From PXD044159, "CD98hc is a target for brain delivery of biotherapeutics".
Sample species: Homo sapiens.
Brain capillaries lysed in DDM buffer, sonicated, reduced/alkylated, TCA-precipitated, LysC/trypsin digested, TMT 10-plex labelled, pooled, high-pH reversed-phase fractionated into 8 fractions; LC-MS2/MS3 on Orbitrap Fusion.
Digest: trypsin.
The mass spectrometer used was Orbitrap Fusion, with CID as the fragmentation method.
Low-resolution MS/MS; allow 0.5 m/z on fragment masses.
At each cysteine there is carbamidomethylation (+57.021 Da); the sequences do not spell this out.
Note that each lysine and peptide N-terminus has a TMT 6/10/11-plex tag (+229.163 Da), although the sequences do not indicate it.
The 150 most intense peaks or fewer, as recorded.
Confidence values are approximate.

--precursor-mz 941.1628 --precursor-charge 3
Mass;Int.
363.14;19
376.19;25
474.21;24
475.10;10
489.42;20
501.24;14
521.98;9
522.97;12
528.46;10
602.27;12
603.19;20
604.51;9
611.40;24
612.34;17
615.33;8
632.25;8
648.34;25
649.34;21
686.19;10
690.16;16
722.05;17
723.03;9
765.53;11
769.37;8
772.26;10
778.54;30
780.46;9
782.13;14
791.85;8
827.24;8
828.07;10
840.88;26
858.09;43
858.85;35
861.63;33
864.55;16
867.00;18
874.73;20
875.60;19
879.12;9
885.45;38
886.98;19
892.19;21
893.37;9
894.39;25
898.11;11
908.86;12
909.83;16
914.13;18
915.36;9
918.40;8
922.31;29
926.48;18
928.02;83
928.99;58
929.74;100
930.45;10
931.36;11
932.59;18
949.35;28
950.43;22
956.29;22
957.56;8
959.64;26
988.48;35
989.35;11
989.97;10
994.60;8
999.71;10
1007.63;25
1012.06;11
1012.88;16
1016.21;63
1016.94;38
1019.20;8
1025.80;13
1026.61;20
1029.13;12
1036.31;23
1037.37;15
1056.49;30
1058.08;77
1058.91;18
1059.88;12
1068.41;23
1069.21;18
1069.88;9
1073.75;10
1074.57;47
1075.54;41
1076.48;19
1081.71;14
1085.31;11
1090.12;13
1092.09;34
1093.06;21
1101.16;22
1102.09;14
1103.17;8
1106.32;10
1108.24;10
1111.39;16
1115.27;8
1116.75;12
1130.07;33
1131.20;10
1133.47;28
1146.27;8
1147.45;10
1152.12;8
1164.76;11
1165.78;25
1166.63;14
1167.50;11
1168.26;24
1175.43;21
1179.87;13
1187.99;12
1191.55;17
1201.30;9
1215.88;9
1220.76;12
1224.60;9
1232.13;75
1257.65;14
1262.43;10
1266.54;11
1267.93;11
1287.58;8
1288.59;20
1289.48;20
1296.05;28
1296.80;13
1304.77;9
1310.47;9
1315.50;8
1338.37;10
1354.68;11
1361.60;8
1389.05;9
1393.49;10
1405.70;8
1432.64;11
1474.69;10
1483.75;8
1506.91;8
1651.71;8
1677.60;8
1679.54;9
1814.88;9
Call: ATVFPETVPSLALETSGTTSELEGR (90%)
Modifications: only the fixed ones; Monoisotopic mass: 2820.4596 Da; Precursor error: +2.5 ppm; Share of listed intensity explained: 17%; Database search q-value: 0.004; Taxon: Homo sapiens; Measured neutral mass: 2820.467 Da
Peak labels:
474.21  y4
475.10  y4 M+1
501.24  b3
603.19  y5
648.34  b4
690.16  y6 or y13++
722.05  b12++
778.54  b13++
874.73  y17++ or b6
928.02  b16-H2O++
949.35  y9
957.56  b7-H2O
1016.21  b18++
1036.31  y10
1037.37  y10 M+1
1074.57  b8
1266.54  y12
1315.50  b24-H2O++
1361.60  y13-H2O